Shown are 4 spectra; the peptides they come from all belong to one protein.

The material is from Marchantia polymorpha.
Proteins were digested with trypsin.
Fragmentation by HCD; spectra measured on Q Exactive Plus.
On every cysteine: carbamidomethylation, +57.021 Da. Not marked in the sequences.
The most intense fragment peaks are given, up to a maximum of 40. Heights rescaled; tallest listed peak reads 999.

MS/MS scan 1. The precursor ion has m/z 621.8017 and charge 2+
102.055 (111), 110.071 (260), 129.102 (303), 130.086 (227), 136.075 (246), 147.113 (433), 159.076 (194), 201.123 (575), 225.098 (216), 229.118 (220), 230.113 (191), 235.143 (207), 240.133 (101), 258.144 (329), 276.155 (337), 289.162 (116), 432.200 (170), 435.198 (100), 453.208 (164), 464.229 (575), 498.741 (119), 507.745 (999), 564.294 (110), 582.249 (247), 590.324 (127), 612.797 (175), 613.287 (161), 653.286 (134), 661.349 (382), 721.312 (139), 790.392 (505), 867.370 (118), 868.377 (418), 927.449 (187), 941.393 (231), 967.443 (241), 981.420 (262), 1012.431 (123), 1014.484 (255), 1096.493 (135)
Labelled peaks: [(147.113, "y1 +K"), (276.155, "y2 +E"), (661.349, "y7"), (790.392, "y8 +E"), (927.449, "y9 +H"), (464.229, "y9^2"), (1014.484, "y10 +S"), (507.745, "y10^2"), (229.118, "b2 +DI"), (453.208, "b4 +SH"), (582.249, "b5 +E"), (653.286, "b6 +A"), (868.377, "b9 +SGA"), (967.443, "b10 +V"), (1096.493, "b11 +E"), (129.102, "y1-H2O"), (130.086, "y1-NH3"), (258.144, "y2-H2O"), (498.741, "y10-H2O^2"), (435.198, "b4-H2O"), (201.123, "a2"), (612.797, "prec-H2O^2"), (613.287, "prec-NH3^2"), (159.076, "internal AS"), (225.098, "internal SH"), (102.055, "immonium E"), (110.071, "immonium H")]
Hits:
1) DISHEASGAVEK - 0.99

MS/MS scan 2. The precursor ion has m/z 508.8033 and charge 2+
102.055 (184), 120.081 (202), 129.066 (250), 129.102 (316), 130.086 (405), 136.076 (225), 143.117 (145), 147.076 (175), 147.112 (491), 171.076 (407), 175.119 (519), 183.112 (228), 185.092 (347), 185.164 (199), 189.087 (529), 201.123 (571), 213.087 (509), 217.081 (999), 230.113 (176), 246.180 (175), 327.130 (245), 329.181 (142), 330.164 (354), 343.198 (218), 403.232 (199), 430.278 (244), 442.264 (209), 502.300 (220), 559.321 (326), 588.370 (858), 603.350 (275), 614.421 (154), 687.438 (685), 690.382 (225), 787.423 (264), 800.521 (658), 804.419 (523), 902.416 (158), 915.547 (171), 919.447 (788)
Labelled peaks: [(147.112, "y1 +K"), (246.180, "y2 +V"), (588.370, "y5 +TQL"), (687.438, "y6 +V"), (800.521, "y7 +L"), (915.547, "y8 +D"), (217.081, "b2 +TD"), (330.164, "b3 +L"), (129.102, "y1-H2O"), (130.086, "y1-NH3"), (189.087, "a2"), (329.181, "internal VTQ"), (343.198, "internal TQL"), (442.264, "internal LVTQ")]
Hits:
1) TDLVTQLVK - 0.99

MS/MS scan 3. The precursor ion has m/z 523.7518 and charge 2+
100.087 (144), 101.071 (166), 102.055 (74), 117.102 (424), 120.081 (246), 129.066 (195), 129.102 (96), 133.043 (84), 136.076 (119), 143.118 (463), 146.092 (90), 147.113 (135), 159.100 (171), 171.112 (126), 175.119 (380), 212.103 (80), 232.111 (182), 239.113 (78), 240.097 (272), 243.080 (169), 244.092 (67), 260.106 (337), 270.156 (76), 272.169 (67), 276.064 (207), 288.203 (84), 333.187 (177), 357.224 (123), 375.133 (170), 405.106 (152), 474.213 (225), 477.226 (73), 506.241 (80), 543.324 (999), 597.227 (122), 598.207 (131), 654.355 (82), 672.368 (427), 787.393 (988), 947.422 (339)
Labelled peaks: [(175.119, "y1 +R"), (333.187, "y3 +SA"), (543.324, "y5 +PI"), (272.169, "y5^2"), (672.368, "y6 +E"), (787.393, "y7 +D"), (947.422, "y8 +C"), (474.213, "y8^2"), (260.106, "b2 +VC"), (375.133, "b3 +D"), (654.355, "y6-H2O"), (232.111, "a2"), (276.064, "internal CD"), (405.106, "internal CDE"), (102.055, "immonium E"), (133.043, "immonium C(cam)")]
Hits:
1) VCDEPISAR - 0.99

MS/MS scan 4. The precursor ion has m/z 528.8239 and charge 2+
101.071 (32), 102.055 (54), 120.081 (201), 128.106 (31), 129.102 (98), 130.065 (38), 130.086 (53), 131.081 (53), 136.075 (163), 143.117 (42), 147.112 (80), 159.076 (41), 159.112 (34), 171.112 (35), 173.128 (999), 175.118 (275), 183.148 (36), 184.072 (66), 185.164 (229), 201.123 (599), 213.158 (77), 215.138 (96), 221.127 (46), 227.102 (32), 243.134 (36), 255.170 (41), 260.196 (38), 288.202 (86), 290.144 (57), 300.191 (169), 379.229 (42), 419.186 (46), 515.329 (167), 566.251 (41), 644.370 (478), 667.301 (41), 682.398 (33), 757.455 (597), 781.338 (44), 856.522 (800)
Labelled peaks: [(175.118, "y1 +R"), (288.202, "y2 +I"), (515.329, "y4 +NI"), (644.370, "y5 +E"), (757.455, "y6 +I"), (379.229, "y6^2"), (856.522, "y7 +V"), (201.123, "b2 +SI"), (300.191, "b3 +V"), (173.128, "a2"), (185.164, "internal IV-CO"), (213.158, "internal IV"), (215.138, "internal IE-CO"), (243.134, "internal IE"), (102.055, "immonium E")]
Hits:
1) SIVIENIIR - 0.99

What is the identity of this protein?
Aminotransferase class I/classII large domain-containing protein (AXG93_496s1190, A0A176VR21).

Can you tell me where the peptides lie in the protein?
VCDEPISAR (336-344), SIVIENIIR (460-468), TDLVTQLVK (522-530), DISHEASGAVEK (1012-1023).

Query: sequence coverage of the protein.
They cover 4% of the protein, 39 of its 1081 residues.